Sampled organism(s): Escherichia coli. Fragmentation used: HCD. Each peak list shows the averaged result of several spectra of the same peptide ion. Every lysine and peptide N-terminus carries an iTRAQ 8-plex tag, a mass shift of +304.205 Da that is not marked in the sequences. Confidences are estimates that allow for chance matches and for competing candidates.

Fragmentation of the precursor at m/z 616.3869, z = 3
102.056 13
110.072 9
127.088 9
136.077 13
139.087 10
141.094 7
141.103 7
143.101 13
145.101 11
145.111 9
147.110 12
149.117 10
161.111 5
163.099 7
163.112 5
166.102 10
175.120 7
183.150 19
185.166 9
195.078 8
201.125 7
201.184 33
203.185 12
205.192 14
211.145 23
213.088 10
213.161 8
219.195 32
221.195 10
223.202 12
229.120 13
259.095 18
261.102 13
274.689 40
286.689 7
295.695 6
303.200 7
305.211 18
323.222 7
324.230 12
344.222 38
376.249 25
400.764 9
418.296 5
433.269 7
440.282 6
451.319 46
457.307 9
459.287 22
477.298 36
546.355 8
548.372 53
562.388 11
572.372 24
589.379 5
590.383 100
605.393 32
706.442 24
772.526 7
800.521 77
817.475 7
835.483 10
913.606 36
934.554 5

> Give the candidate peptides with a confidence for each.
1. ATIPLLVETGPK | almost certain

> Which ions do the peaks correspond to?
imm. E	102.056
int. IP-CO	183.150
int. LV-CO	185.166
int. VE-CO	201.125
int. IP	211.145
int. LV	213.161
int. VE	229.120
y2++	274.689
y3++	303.200
whole tag	305.211
int. IPL	324.230
b1	376.249
y1	451.319
b2-H2O	459.287
b2	477.298
y2	548.372
a3	562.388
b3-H2O	572.372
b3	590.383
y3	605.393
y4	706.442
a5	772.526
b5	800.521
y5-H2O	817.475
y5	835.483
b6	913.606
y6	934.554

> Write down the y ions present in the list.
y1, y2, y3, y4, y5 and y6.